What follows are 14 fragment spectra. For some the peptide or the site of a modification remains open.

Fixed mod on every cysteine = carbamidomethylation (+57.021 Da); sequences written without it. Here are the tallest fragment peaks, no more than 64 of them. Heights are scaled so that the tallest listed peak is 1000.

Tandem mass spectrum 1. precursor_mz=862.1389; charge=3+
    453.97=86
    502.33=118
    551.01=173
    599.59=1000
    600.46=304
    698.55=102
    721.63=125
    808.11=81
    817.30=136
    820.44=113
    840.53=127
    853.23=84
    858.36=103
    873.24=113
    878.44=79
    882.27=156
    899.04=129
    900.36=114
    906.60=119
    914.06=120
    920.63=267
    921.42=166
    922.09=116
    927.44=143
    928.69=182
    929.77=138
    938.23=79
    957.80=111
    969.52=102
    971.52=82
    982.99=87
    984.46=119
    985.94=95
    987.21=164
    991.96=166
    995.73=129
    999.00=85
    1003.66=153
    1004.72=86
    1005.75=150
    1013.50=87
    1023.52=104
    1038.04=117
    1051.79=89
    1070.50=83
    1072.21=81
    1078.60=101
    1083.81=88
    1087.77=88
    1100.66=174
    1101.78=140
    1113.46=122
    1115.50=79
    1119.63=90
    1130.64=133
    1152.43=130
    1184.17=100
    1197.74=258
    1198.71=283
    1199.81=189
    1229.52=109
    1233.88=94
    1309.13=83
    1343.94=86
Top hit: VAVVESMVTATEVAPPPPPVEVPIR
Chance of being right: 60%
Alternative assignments: other (confidence 40%)
Assignments: 453.97 is y8²⁺ | 551.01 is y10²⁺ | 599.59 is y11²⁺ | 906.60 is y8 | 969.52 is b10-H2O | 1003.66 is y9 | 1004.72 is y9 isotope | 1070.50 is b11-H2O | 1100.66 is y10 or b22²⁺ | 1197.74 is y11

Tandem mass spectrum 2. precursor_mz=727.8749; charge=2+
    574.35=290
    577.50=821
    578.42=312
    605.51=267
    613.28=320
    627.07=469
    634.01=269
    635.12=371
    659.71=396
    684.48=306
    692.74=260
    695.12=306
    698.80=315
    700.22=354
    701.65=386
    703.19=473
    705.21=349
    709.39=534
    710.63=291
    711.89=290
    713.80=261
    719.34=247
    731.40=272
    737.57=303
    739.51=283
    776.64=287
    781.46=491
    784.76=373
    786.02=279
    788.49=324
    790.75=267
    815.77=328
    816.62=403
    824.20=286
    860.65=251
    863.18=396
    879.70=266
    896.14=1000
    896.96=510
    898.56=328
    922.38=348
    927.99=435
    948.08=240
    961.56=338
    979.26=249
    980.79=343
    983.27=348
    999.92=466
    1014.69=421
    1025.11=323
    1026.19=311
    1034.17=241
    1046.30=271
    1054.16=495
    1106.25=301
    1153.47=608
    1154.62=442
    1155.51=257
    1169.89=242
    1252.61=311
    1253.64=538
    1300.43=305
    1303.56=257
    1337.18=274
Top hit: VTWAHPEFGQVLA
Chance of being right: 25%
Alternative assignments: other (confidence 75%)
Assignments: 860.65 is y8 | 1153.47 is b10 | 1154.62 is b10 isotope | 1252.61 is b11

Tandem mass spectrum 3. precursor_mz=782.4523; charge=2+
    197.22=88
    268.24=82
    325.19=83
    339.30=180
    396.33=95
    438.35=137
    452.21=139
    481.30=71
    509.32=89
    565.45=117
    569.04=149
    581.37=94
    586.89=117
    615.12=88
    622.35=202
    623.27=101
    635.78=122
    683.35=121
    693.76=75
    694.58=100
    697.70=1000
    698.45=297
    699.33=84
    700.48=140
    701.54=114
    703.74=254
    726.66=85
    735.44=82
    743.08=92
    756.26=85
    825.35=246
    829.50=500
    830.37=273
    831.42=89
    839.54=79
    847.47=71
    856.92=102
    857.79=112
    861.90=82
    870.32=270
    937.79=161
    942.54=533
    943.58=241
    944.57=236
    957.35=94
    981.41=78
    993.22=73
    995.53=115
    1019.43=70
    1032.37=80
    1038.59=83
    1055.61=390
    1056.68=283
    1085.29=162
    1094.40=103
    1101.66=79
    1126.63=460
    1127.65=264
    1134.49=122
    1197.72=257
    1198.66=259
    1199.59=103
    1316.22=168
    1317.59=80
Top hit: GIPVAALLEPDEVLK
Chance of being right: 99%
Chemical formula: C72H122N16O22
Calculated monoisotopic mass: 1562.8920 Da
Explained intensity: 49%
Assignments: 268.24 is b3 | 339.30 is a4 | 438.35 is b5 | 481.30 is a6 | 509.32 is b6 | 622.35 is b7 | 623.27 is b7 isotope | 683.35 is y6-NH3 | 697.70 is y13²⁺ | 700.48 is y6 | 735.44 is b8 | 829.50 is y7 | 830.37 is y7 isotope | 847.47 is b9-NH3 | 942.54 is y8 | 1038.59 is y9-NH3 | 1055.61 is y9 | 1056.68 is y9 isotope | 1126.63 is y10 | 1127.65 is y10 isotope | 1197.72 is y11

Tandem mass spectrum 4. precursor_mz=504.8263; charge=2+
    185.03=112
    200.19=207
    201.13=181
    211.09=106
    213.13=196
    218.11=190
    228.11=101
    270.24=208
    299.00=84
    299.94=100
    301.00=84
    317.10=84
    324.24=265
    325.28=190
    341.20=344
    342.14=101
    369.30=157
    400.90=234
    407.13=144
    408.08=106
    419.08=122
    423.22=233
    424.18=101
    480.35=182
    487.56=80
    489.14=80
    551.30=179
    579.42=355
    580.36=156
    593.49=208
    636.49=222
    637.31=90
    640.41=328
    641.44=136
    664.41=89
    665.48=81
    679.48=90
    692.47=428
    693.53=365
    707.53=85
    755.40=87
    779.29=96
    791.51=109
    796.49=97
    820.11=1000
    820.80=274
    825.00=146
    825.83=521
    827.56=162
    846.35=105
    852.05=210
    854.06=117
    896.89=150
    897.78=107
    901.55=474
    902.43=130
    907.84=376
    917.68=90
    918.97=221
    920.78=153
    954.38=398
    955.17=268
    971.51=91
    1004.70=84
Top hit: VLGVPIIVQA
Chance of being right: 99%
Chemical formula: C48H85N11O12
Calculated monoisotopic mass: 1007.6379 Da
Explained intensity: 25%
Assignments: 213.13 is b2 | 218.11 is y2 | 270.24 is b3 | 317.10 is y3 | 369.30 is b4 | 579.42 is b6 | 580.36 is b6 isotope | 640.41 is y6 | 641.44 is y6 isotope | 692.47 is b7 | 791.51 is b8 | 796.49 is y8 | 901.55 is b9-H2O | 902.43 is b9-H2O isotope

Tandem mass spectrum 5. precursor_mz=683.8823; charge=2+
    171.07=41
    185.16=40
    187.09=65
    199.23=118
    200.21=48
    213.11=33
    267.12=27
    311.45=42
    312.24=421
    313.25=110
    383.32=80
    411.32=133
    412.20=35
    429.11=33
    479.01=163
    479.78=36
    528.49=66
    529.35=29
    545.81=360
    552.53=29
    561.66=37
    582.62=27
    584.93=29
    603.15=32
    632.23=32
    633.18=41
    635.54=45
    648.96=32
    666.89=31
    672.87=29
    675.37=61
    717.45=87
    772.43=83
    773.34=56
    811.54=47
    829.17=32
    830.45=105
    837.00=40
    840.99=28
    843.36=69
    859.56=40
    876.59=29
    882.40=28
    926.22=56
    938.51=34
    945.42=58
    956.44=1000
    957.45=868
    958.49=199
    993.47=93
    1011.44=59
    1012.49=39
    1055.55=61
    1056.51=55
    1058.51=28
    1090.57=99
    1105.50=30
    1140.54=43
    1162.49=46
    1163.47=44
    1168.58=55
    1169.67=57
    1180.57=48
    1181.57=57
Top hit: VVLVPSPGGDAVEK
Chance of being right: 99%
Chemical formula: C61H103N15O20
Calculated monoisotopic mass: 1365.7504 Da
Explained intensity: 38%
Assignments: 199.23 is b2 | 312.24 is b3 | 383.32 is a4 | 411.32 is b4 | 412.20 is b4 isotope | 479.01 is y10²⁺ | 584.93 is y12²⁺ | 772.43 is y8 | 859.56 is y9 | 938.51 is y10-H2O | 956.44 is y10 | 1055.55 is y11 | 1168.58 is y12

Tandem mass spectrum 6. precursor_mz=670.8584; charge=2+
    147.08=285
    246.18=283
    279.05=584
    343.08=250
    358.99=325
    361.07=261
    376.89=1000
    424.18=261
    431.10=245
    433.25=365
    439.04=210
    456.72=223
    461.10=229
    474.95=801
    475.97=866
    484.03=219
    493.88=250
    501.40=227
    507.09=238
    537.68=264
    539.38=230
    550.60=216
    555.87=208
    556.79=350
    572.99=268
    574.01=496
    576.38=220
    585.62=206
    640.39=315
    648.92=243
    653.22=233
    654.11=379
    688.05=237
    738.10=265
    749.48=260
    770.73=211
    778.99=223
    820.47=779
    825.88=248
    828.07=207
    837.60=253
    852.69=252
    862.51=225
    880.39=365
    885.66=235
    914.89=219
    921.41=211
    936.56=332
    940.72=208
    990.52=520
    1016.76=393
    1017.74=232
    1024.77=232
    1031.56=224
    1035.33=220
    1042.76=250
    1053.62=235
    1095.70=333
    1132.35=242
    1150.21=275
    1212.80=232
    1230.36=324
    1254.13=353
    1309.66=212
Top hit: YLFLTELSQVQ
Chance of being right: 60%
Alternative assignments: other (confidence 40%)
Assignments: 147.08 is y1 | 246.18 is y2 | 424.18 is b3 | 461.10 is y4 | 574.01 is y5 | 749.48 is b6-H2O | 862.51 is b7-H2O | 880.39 is b7 | 1095.70 is b9

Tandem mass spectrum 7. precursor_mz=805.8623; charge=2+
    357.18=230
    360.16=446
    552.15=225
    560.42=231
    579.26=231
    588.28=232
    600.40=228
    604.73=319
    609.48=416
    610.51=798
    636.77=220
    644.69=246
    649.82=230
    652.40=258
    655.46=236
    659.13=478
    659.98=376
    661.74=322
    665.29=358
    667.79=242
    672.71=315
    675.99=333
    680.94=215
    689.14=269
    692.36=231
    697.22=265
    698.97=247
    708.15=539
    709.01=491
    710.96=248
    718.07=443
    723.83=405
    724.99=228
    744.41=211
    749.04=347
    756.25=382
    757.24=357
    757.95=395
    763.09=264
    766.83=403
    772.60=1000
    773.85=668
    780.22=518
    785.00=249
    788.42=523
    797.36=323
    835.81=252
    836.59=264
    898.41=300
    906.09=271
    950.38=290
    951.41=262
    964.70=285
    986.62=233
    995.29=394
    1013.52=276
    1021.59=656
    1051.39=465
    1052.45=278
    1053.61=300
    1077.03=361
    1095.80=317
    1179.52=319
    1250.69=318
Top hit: CAQ(+0.98)AQTGIDLSGCTK
Chance of being right: 55%
Alternative assignments: other (confidence 45%)
Assignments: 552.15 is y5 | 665.29 is y6 | 718.07 is b7 | 780.22 is y7 | 950.38 is y9 | 1051.39 is y10 | 1052.45 is y10 isotope | 1179.52 is y11 | 1250.69 is y12

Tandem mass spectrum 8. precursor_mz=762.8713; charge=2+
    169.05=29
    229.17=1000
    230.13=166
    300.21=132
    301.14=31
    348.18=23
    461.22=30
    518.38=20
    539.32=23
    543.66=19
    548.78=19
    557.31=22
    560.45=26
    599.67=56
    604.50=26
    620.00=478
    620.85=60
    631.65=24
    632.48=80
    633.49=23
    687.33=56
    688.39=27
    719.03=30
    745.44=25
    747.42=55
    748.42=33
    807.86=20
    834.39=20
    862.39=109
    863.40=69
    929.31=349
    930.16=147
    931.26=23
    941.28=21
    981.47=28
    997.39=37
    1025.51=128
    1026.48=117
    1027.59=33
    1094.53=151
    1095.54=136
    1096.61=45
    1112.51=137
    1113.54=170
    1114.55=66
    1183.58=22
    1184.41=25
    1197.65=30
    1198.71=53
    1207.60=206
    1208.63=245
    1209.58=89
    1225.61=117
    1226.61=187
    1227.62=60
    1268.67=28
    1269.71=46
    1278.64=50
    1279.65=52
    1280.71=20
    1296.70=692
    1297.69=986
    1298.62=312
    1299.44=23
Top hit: SDLFFHDYSIAPL
Chance of being right: 99%
Chemical formula: C73H101N15O21
Calculated monoisotopic mass: 1523.7296 Da
Explained intensity: 40%
Assignments: 229.17 is y2 | 300.21 is y3 | 747.42 is b6 | 748.42 is b6 isotope | 834.39 is a7 | 862.39 is b7 | 863.40 is b7 isotope | 1025.51 is b8 | 1094.53 is b9-H2O | 1112.51 is b9 | 1197.65 is a10 | 1207.60 is b10-H2O | 1209.58 is y10 | 1225.61 is b10 | 1268.67 is a11 | 1278.64 is b11-H2O | 1296.70 is b11

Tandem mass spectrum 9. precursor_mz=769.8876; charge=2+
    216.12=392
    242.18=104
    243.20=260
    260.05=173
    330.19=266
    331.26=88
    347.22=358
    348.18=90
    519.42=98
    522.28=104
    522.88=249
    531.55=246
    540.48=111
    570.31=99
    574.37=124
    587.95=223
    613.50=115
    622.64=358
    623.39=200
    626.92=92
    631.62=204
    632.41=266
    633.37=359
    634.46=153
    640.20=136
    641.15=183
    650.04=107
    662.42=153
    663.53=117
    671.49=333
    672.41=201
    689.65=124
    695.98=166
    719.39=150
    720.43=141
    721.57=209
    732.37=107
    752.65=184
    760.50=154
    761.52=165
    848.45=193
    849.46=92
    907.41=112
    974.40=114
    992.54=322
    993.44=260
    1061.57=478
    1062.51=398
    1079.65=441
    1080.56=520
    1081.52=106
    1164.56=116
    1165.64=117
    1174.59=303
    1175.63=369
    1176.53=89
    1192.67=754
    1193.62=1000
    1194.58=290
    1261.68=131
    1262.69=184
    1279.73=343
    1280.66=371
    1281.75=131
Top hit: KFQDLSEGSSISQL
Chance of being right: 99%
Chemical formula: C66H107N17O25
Calculated monoisotopic mass: 1537.7624 Da
Explained intensity: 43%
Assignments: 242.18 is y2-H2O | 243.20 is y2-NH3 | 330.19 is y3-NH3 | 347.22 is y3 | 519.42 is b4 | 540.48 is b10²⁺ | 632.41 is b5 | 634.46 is y6 | 719.39 is b6 | 848.45 is b7 | 849.46 is b7 isotope | 907.41 is y9 | 992.54 is b9 | 993.44 is b9 isotope | 1061.57 is b10-H2O | 1062.51 is b10-H2O isotope | 1079.65 is b10 | 1174.59 is b11-H2O | 1175.63 is b11-NH3 | 1176.53 is b11-NH3 isotope | 1192.67 is b11 | 1261.68 is b12-H2O | 1262.69 is b12-NH3 | 1279.73 is b12

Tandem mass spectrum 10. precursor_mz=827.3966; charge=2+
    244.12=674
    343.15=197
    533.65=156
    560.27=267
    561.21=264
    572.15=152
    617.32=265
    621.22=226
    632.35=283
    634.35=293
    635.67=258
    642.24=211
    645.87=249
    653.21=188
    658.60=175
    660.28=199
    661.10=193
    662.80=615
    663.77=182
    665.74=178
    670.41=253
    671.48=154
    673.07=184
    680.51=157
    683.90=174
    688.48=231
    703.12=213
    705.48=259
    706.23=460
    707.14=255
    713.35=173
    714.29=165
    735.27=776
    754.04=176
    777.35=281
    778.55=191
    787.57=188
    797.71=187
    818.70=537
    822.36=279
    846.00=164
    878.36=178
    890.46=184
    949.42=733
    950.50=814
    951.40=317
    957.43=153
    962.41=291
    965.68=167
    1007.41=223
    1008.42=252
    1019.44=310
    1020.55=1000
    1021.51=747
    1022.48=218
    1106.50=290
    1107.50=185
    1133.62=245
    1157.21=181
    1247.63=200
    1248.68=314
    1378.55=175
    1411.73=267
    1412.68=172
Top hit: FTGTNIAPDEHVQPQ
Chance of being right: 99%
Chemical formula: C72H108N20O25
Calculated monoisotopic mass: 1652.7794 Da
Explained intensity: 28%
Assignments: 244.12 is y2 | 617.32 is b6-NH3 | 634.35 is b6 | 705.48 is b7 | 754.04 is y14²⁺ | 818.70 is parent-H2O²⁺ | 949.42 is y8 | 1020.55 is y9 | 1021.51 is y9 isotope | 1133.62 is y10 | 1247.63 is y11

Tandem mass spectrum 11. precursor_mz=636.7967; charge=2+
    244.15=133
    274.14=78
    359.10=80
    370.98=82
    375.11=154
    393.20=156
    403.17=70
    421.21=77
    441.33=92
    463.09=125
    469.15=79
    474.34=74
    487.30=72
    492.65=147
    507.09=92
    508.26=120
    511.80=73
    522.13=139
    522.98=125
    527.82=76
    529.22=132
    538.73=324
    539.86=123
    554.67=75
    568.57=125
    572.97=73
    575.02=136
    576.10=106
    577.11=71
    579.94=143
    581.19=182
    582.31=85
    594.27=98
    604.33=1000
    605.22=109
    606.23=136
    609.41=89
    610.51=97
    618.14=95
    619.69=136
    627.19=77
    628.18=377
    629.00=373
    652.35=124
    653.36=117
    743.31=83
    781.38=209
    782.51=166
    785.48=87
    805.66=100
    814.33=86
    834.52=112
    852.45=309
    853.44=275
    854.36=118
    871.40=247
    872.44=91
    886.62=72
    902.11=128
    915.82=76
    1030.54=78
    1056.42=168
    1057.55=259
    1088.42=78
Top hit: TDGFAEAIHSPQ
Chance of being right: 99%
Chemical formula: C55H81N15O20
Calculated monoisotopic mass: 1271.5782 Da
Explained intensity: 23%
Assignments: 244.15 is y2 | 274.14 is b3 | 393.20 is a4 | 403.17 is b4-H2O | 421.21 is b4 | 474.34 is b5-H2O | 581.19 is y5 | 582.31 is y5 isotope | 628.18 is parent-H2O²⁺ | 652.35 is y6 | 781.38 is y7 | 834.52 is y8-H2O | 852.45 is y8 | 1056.42 is y10

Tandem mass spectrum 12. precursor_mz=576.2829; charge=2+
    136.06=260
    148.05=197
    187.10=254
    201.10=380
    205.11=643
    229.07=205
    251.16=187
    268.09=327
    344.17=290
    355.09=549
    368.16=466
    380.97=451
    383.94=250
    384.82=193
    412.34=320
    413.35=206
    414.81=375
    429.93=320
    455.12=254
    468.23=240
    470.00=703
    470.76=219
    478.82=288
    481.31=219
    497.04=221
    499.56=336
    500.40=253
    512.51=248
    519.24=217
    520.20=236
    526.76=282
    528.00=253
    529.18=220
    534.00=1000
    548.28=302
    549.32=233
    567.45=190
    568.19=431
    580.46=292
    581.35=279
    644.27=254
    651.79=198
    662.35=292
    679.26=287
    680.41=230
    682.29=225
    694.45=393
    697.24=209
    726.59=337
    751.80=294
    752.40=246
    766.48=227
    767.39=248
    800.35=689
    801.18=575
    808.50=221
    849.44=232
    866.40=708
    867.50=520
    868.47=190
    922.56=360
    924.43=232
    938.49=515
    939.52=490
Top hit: VSVPSNLSYGE
Chance of being right: 99%
Chemical formula: C50H78N12O19
Calculated monoisotopic mass: 1150.5506 Da
Explained intensity: 21%
Assignments: 136.06 is immonium Y | 148.05 is y1 | 187.10 is b2 | 205.11 is y2 | 268.09 is b3-H2O | 368.16 is y3 | 455.12 is y4 | 567.45 is parent-H2O²⁺ | 568.19 is y5 | 682.29 is y6 | 766.48 is b8-H2O | 767.39 is b8-NH3 | 866.40 is y8

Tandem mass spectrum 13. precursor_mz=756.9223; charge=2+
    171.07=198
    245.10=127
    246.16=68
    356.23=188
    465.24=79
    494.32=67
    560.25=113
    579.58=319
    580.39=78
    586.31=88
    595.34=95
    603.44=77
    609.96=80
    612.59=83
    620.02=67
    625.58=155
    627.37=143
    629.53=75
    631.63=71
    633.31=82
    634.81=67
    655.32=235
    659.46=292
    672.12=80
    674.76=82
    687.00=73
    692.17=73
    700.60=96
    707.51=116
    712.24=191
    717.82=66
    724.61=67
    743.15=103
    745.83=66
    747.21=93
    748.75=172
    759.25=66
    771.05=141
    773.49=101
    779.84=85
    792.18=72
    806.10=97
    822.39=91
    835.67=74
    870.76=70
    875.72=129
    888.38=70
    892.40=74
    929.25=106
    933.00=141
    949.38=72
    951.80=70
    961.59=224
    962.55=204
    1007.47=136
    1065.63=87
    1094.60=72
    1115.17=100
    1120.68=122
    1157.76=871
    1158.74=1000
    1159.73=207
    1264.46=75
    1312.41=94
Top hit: AVGQPVSTGGQTLVAK
Chance of being right: 40%
Alternative assignments: other (confidence 60%)
Assignments: 171.07 is b2 | 356.23 is b4 | 579.58 is y12²⁺ | 659.46 is y6 | 672.12 is y14²⁺ | 773.49 is y8 | 961.59 is y10 | 1065.63 is b12-H2O | 1157.76 is y12

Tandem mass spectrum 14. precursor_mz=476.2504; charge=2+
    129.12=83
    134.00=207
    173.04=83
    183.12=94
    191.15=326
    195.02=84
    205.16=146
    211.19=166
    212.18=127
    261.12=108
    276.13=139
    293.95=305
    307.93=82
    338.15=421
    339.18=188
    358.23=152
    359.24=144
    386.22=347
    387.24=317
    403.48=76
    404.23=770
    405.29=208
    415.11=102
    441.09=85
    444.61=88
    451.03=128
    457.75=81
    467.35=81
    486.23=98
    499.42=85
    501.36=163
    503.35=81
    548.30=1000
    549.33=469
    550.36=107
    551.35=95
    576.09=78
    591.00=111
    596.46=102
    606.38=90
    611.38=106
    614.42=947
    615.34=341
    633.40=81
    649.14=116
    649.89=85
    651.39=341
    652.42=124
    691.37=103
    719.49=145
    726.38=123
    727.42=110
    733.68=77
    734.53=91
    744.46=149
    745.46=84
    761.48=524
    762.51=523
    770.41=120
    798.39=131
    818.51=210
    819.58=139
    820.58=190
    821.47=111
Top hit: KFQPLFGD
Chance of being right: 99%
Chemical formula: C46H66N10O12
Calculated monoisotopic mass: 950.4862 Da
Explained intensity: 53%
Assignments: 134.00 is y1 | 191.15 is y2 | 276.13 is b2 | 338.15 is y3 | 386.22 is b3-H2O | 404.23 is b3 | 405.29 is b3 isotope | 467.35 is parent-H2O²⁺ | 501.36 is b4 | 548.30 is y5 | 549.33 is y5 isotope | 596.46 is b5-H2O | 614.42 is b5 | 615.34 is b5 isotope | 733.68 is a6 | 744.46 is b6-NH3 | 745.46 is b6-NH3 isotope | 761.48 is b6 | 818.51 is b7 | 819.58 is b7 isotope

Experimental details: The material is from Homo sapiens. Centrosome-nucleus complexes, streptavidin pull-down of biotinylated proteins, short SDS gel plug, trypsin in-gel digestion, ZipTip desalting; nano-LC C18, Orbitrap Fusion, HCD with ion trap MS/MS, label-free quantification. Experimental condition: strain: HEK293 Flp-In T-REx; material: centrosome-nucleus complexes; extract: streptavidin pull-down (BioID). Digestion protease: trypsin. For these measurements the instrument was Orbitrap Fusion and fragmentation was done by CID. The fragment scans are low resolution (about ±0.5 m/z).